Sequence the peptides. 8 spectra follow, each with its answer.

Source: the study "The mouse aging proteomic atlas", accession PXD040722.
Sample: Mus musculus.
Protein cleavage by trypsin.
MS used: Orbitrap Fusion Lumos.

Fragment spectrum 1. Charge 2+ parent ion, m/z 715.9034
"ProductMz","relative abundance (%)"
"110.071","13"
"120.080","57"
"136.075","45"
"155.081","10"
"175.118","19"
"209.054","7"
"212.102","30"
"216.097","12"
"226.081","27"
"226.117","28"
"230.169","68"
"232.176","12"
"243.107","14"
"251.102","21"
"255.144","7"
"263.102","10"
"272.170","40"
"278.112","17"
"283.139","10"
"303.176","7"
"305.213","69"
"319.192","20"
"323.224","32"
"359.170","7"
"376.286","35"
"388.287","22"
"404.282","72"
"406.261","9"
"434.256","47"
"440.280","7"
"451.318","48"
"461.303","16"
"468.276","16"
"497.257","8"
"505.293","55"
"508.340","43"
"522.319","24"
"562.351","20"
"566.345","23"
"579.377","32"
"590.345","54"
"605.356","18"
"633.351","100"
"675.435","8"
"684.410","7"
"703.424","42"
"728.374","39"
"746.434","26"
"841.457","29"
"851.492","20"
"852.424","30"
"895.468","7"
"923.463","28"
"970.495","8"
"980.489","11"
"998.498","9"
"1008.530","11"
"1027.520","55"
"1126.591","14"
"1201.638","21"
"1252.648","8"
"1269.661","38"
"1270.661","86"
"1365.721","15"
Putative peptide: [+304.2071]-VGELC[+45.9877]AGK[+304.2071]
Match confidence: highly likely
Marked peaks:
305.213 tag ion
376.286 a(1)
404.282 b(1)
451.318 y(1)
461.303 b(2)
508.340 y(2)
562.351 a(3)
579.377 y(3)
590.345 b(3)
675.435 a(4)
703.424 b(4)
728.374 y(4)
841.457 y(5)
852.424 b(5)
895.468 a(6)
923.463 b(6)
970.495 y(6)
980.489 b(7)
1027.520 y(7)

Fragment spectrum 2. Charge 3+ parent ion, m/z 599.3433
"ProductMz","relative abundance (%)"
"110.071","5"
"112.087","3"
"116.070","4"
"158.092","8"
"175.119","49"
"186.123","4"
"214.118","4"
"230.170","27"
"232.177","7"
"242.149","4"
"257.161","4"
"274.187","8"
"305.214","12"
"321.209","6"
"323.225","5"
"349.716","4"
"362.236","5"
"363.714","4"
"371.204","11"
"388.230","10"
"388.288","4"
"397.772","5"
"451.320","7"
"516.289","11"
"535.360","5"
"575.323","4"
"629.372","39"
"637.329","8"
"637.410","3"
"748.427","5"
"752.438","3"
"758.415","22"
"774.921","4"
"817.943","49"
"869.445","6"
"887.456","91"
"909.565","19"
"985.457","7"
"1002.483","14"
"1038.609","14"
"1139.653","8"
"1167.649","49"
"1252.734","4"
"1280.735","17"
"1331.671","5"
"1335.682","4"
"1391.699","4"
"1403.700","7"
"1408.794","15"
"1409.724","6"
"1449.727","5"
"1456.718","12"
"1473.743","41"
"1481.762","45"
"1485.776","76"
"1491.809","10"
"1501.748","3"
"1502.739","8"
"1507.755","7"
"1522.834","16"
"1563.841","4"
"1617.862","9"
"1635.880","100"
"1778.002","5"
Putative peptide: (tmtpro)-GK(tmtpro)DEELQNVR
Match confidence: almost certain
Marked peaks:
112.087 imm(R-NH3)
158.092 y(1)-NH3
175.119 y(1)
186.123 NV-CO internal
214.118 NV internal
242.149 LQ internal
257.161 y(2)-NH3
274.187 y(2)
305.214 tag ion
362.236 b(1)
371.204 y(3)-NH3
388.230 y(3)
397.772 b(2) 2+
516.289 y(4)
575.323 b(5)-H2O 2+
629.372 y(5)
758.415 y(6)
869.445 y(7)-H2O
887.456 y(7)
909.565 b(3)
985.457 y(8)-NH3
1002.483 y(8)
1038.609 b(4)
1139.653 a(5)
1167.649 b(5)
1252.734 a(6)
1280.735 b(6)
1408.794 b(7)
1522.834 b(8)

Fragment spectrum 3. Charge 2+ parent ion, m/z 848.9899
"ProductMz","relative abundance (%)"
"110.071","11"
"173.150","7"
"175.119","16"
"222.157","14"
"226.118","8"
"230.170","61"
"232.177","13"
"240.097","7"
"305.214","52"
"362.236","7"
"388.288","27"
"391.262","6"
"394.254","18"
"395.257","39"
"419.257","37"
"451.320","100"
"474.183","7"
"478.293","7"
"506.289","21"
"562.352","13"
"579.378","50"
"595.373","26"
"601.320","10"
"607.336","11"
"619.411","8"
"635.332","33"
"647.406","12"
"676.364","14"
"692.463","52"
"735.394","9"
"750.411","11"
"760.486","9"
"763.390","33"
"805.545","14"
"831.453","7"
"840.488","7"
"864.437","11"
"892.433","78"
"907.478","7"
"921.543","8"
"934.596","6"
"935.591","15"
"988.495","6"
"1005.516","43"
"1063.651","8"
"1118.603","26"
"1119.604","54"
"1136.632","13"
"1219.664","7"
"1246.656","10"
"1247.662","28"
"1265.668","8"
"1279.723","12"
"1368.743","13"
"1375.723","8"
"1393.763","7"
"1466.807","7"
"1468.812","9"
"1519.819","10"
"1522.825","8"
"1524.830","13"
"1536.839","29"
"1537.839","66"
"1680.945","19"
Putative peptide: (tmtpro)-NSEQEILQK(tmtpro)
Match confidence: almost certain
Marked peaks:
305.214 tag ion
391.262 a(1)
419.257 b(1)
451.320 y(1)
474.183 SEQE internal
478.293 a(2)
506.289 b(2)
562.352 y(2)-NH3
579.378 y(2)
607.336 a(3)
635.332 b(3)
692.463 y(3)
735.394 a(4)
763.390 b(4)
805.545 y(4)
864.437 a(5)
892.433 b(5)
934.596 y(5)
988.495 b(6)-NH3
1005.516 b(6)
1118.603 b(7)
1246.656 b(8)

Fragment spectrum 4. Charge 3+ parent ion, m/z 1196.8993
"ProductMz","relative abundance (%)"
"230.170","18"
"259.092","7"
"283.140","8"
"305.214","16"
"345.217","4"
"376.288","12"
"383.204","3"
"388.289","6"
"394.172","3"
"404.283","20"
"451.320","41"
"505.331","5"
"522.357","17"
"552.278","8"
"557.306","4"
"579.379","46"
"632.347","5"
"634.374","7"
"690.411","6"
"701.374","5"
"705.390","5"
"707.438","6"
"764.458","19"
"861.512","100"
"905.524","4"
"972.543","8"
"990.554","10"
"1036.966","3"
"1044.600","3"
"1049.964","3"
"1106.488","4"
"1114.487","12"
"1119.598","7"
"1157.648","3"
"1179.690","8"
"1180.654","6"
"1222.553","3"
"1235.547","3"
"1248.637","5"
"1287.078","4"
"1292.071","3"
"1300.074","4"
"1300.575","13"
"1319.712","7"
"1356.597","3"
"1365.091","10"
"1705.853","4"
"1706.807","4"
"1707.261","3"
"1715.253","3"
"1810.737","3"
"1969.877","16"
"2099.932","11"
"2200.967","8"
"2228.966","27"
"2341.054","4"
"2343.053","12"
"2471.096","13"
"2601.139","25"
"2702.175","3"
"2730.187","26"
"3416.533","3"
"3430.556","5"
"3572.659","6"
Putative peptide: [+304.2071]-VTEGTIREEQEEC[+45.9877]DEELEEEPGQGAK[+304.2071]
Match confidence: highly likely
Marked peaks:
259.092 EE internal
283.140 PGQ internal
305.214 tag ion
376.288 a(1)
404.283 b(1)
451.320 y(1)
505.331 b(2)
522.357 y(2)
579.379 y(3)
634.374 b(3)
690.411 y(4)-NH3
707.438 y(4)
764.458 y(5)
861.512 y(6)
905.524 b(6)
972.543 y(7)-H2O
990.554 y(7)
1044.600 b(7)-NH3
1049.964 b(15) 2+
1114.487 b(16) 2+
1119.598 y(8)
1235.547 b(18) 2+
1248.637 y(9)
1300.074 b(19) 2+
1300.575 b(19) 2+ M+1
1319.712 b(9)
1705.853 b(12)
1969.877 b(14)
2341.054 b(17)

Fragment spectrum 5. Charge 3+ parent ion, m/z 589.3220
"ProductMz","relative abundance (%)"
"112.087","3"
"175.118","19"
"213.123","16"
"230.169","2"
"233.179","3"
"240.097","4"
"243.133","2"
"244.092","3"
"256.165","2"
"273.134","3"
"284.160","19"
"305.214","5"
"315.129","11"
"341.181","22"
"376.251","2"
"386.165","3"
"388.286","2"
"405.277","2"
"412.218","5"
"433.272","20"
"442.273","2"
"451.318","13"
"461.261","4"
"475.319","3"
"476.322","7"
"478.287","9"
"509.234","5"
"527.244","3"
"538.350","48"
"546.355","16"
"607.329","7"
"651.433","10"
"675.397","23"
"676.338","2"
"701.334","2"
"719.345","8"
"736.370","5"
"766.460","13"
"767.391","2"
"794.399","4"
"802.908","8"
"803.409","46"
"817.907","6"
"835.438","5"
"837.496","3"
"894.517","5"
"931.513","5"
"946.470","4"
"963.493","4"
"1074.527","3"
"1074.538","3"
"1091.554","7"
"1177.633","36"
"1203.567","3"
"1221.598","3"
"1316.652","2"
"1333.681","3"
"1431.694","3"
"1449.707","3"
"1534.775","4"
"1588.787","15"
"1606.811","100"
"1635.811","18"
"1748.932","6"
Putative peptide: (tmtpro)-QLEQQVEEFRR
Match confidence: almost certain
Marked peaks:
112.087 imm(R-NH3)
175.118 y(1)
305.214 tag ion
386.165 EQQ internal
405.277 a(1)
433.272 b(1)
461.261 y(3)-NH3
478.287 y(3)
546.355 b(2)
607.329 y(4)
675.397 b(3)
719.345 y(5)-NH3
736.370 y(5)
835.438 y(6)
931.513 b(5)
946.470 y(7)-NH3
963.493 y(7)
1074.527 y(8)-NH3
1091.554 y(8)
1203.567 y(9)-NH3
1316.652 y(10)-NH3
1333.681 y(10)

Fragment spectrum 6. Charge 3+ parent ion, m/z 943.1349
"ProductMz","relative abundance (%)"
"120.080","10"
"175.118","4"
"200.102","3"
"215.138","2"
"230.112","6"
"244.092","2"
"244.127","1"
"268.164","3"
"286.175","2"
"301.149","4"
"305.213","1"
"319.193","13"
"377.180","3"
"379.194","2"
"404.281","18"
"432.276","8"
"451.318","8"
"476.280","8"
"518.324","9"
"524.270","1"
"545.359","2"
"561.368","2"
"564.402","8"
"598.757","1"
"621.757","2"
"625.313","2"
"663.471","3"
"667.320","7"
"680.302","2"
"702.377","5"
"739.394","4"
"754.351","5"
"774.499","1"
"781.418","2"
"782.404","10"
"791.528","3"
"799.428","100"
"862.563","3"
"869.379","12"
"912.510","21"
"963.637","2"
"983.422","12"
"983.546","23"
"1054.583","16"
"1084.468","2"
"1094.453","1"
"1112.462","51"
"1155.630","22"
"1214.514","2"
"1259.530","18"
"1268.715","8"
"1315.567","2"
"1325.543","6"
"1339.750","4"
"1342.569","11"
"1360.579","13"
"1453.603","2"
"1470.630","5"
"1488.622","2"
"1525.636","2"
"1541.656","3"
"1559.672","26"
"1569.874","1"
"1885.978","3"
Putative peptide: [+304.2071]-VNC[+45.9877]SDNEFTQALTAAIPPESLTR
Match confidence: highly likely
Marked peaks:
120.080 imm(F)
175.118 y(1)
200.102 QA internal
215.138 LT internal
230.112 TQ internal
244.092 NE internal
244.127 TAA internal
268.164 ALT-H2O internal
286.175 ALT internal
301.149 TQA internal
305.213 tag ion
377.180 FTQ internal
404.281 b(1)
476.280 y(4)
518.324 b(2)
524.270 PPESL internal
625.313 PPESLT internal
667.320 b(3)
702.377 y(6)
754.351 b(4)
781.418 y(7)-H2O
782.404 y(7)-NH3
799.428 y(7)
869.379 b(5)
912.510 y(8)
983.422 b(6)
983.546 y(9)
1054.583 y(10)
1084.468 a(7)
1094.453 b(7)-H2O
1112.462 b(7)
1155.630 y(11)
1259.530 b(8)
1268.715 y(12)
1339.750 y(13)
1342.569 b(9)-H2O
1360.579 b(9)
1470.630 b(10)-H2O
1541.656 b(11)-H2O
1559.672 b(11)

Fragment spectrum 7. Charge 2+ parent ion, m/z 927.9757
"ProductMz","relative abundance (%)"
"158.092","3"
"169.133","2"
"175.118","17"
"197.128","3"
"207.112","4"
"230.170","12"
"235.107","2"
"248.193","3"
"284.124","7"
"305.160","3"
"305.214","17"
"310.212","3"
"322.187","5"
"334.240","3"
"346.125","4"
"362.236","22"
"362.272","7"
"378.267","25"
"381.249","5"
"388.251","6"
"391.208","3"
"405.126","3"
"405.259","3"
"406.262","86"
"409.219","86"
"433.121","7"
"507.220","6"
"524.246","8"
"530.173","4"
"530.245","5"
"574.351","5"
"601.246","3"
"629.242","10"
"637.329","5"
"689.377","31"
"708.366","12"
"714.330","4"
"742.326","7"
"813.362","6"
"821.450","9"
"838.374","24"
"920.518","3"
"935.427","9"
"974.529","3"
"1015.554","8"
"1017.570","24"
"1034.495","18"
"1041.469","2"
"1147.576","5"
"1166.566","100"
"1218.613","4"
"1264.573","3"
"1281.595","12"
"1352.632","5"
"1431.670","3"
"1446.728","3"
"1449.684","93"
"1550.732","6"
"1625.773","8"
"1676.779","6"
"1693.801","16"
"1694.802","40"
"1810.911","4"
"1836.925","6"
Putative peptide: [+304.2071]-TPADC[+45.9877]PVIAIDSFR
Match confidence: highly likely
Marked peaks:
158.092 y(1)-NH3
169.133 PV-CO internal
175.118 y(1)
197.128 PV internal
207.112 SF-CO internal
235.107 SF internal
284.124 PAD internal
305.160 y(2)-NH3
305.214 tag ion
310.212 PVI internal
322.187 y(2)
346.125 C[+45.9877]PV internal
378.267 a(1)
381.249 PVIA internal
391.208 y(3)-H2O
406.262 b(1)
409.219 y(3)
433.121 PADC[+45.9877] internal
507.220 y(4)-NH3
524.246 y(4)
530.173 PADC[+45.9877]P internal
574.351 b(3)
629.242 PADC[+45.9877]PV internal
637.329 y(5)
689.377 b(4)
708.366 y(6)
821.450 y(7)
838.374 b(5)
920.518 y(8)
935.427 b(6)
1017.570 y(9)
1034.495 b(7)
1147.576 b(8)
1166.566 y(10)
1218.613 b(9)
1264.573 y(11)-NH3
1281.595 y(11)
1352.632 y(12)
1431.670 y(13)-H2O
1446.728 b(11)
1449.684 y(13)

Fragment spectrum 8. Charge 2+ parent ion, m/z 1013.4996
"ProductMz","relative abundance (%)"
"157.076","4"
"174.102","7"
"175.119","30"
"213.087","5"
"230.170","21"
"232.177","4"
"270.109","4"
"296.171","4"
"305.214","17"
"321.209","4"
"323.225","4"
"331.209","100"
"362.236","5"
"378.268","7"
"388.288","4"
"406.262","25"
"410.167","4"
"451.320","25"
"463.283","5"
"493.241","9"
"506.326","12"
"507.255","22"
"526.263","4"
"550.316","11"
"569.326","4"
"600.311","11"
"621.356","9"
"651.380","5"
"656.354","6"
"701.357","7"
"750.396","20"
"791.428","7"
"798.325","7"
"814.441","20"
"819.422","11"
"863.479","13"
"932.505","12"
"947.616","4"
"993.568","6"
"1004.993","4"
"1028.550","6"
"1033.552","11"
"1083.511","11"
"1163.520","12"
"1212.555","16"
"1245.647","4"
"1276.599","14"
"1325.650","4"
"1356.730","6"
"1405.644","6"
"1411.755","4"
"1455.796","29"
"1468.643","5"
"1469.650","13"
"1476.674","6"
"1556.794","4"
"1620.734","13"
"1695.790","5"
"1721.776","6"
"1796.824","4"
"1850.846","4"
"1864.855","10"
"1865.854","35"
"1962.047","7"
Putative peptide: [+304.2071]-TGSAELC[+45.9877]AEITGPDGVR
Match confidence: highly likely
Marked peaks:
175.119 y(1)
213.087 PD internal
270.109 GPD internal
305.214 tag ion
331.209 y(3)
378.268 a(1)
406.262 b(1)
463.283 b(2)
526.263 y(5)-NH3
550.316 b(3)
600.311 y(6)
621.356 b(4)
701.357 y(7)
750.396 b(5)
814.441 y(8)
863.479 b(6)
1004.993 parent-NH3 2+
1083.511 b(8)
1163.520 y(11)
1212.555 b(9)
1276.599 y(12)
1325.650 b(10)
1405.644 y(13)
1476.674 y(14)
1620.734 y(16)
1695.790 b(14)